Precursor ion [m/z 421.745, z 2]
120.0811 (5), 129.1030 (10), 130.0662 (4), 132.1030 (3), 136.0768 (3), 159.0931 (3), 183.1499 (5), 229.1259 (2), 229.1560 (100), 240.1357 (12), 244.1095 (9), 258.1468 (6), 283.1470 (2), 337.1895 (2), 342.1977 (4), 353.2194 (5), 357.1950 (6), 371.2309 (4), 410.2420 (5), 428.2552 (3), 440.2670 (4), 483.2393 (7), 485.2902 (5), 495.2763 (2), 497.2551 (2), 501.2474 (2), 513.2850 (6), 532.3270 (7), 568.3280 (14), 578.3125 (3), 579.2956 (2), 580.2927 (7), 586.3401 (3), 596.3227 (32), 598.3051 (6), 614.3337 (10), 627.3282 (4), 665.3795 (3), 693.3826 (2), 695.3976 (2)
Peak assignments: 132.1030 y1+, 229.1560 y2+, 501.2474 b5+, 614.3337 b6+, 483.2393 b5-H2O+, 596.3227 b6-H2O+
Rank 1: TRDAGLPL
Estimated confidence: 0.25
Close rivals: another sequence or form, 0.75

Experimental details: The sample is from Desulfofundulus sp. TPOSR. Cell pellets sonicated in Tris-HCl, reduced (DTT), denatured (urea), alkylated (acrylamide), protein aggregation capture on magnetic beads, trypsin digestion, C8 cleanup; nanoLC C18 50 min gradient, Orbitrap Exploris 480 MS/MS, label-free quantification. Conditions of this sample: strain: TPOSR (DSM 110707); genome: GCF_011393055.1; material: cells; treatment: methanol (20 mM) as electron donor; time: mid-exponential phase. The protease used was trypsin. Spectra from Orbitrap Exploris 480, fragmentation method HCD.